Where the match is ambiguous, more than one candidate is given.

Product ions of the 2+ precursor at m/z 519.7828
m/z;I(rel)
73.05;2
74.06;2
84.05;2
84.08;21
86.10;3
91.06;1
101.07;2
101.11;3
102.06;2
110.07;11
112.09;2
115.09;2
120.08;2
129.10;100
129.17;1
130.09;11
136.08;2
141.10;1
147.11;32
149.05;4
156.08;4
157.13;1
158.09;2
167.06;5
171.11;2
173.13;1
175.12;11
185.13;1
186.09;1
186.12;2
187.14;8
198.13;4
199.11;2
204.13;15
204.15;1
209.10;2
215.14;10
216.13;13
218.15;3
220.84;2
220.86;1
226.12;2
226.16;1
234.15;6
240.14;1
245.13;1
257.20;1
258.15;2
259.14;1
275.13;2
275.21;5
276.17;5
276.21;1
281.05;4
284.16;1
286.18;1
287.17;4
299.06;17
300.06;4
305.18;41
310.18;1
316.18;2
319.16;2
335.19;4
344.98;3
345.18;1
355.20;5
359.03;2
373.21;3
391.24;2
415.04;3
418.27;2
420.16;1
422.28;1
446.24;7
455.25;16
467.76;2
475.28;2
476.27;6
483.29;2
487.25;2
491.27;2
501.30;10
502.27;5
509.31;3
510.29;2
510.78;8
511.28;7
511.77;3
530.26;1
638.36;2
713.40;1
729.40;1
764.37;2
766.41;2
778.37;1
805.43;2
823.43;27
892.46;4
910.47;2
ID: SKGQESFKK, probability 0.99
Formula: C45H75N13O15; Error: +0.5 ppm; Cleavages seen: 8 of 8; Protein: Nucleophosmin (NPM1, P06748); Position in protein: 222-230; Organism: Homo sapiens; Measured neutral mass: 1037.551 Da
Fragment assignments:
129.10  y1-H2O
147.11  y1
823.43  y7
84.08  imm. K-NH3
216.13  b2
130.09  y1-NH3
510.78  prec-H2O²⁺
511.28  prec-NH3²⁺
476.27  y8²⁺
275.21  y2
892.46  b8
198.13  b2-H2O
509.31  y4
101.11  imm. K
199.11  b2-NH3
805.43  y7-H2O
638.36  y5
120.08  imm. F
467.76  y8-NH3²⁺
84.05  imm. E-H2O
101.07  imm. Q
764.37  b7
766.41  y6
102.06  imm. E
530.26  b5
422.28  y3
257.20  y2-H2O

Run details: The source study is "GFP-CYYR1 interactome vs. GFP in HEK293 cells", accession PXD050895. Sample species: Homo sapiens. GFP-Trap pull-down from transfected HEK293 lysates, on-bead trypsin/LysC digestion, C18 StageTip desalting; nanoLC (50 cm C18, 91 min gradient) on Q Exactive HF-X, data-dependent top-20 HCD, label-free quantification. The sample: strain: HEK293; material: cell lysate; extract: GFP-Trap affinity pull-down. Digestion protease: trypsin. Mass spectrometer: Q Exactive HF-X. Fragmentation method: HCD.